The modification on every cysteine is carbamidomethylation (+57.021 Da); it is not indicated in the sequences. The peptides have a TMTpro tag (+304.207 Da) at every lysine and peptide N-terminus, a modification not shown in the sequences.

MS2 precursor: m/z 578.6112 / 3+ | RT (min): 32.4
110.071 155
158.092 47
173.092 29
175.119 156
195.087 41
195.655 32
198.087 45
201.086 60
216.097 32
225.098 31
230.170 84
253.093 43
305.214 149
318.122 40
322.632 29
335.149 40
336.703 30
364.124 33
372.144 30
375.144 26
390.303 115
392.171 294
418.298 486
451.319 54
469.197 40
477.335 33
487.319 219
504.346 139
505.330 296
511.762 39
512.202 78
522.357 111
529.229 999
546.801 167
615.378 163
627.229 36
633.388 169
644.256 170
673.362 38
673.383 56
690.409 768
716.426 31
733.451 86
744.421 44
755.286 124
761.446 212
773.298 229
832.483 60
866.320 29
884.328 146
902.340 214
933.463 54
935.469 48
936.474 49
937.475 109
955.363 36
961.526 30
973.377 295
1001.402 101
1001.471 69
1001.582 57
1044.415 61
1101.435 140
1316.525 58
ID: LSQGAAEEDHGCR, secure
Modifications: only the fixed ones; Theoretical neutral mass: 1732.8123 Da; Precursor mass error: -0.3 ppm; Share of listed intensity explained: 83%; Backbone bonds with an ion: 12 of 12; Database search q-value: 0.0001; From protein: C-type mannose receptor 2 (Mrc2, Q64449); Position in protein: 509-521; Observed mass: 1732.812 Da; Order not fixed by the main ion series: none
Ions assigned:
  110.071 imm H
  158.092 y1-NH3
  173.092 int. AE-CO
  175.119 y1
  195.087 int. HG
  198.087 int. SQ-H2O
  201.086 int. AE
  216.097 int. SQ
  225.098 int. DH-CO
  253.093 int. DH
  305.214 whole tag
  318.122 y2-NH3
  322.632 y5++
  335.149 y2
  375.144 y3-NH3
  390.303 a1
  392.171 y3
  418.298 b1
  477.335 a2
  487.319 b2-H2O
  505.330 b2
  512.202 y4-NH3
  529.229 y4
  615.378 b3-H2O
  627.229 y5-NH3
  633.388 b3
  644.256 y5
  673.383 b4-NH3
  690.409 b4
  733.451 a5
  744.421 b5-NH3
  755.286 y6-H2O
  761.446 b5
  773.298 y6
  832.483 b6
  884.328 y7-H2O
  902.340 y7
  955.363 y8-H2O
  961.526 b7
  973.377 y8
  1044.415 y9
  1101.435 y10
  1316.525 y12

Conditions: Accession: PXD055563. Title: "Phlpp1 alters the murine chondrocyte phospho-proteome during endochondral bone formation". Source organism: Mus musculus. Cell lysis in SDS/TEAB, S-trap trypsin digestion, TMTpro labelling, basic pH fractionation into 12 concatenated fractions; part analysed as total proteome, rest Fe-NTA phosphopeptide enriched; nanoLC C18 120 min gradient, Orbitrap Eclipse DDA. Experimental condition: material: chondrocytes; extract: total protein (unenriched); fraction: 04. Protease used: trypsin.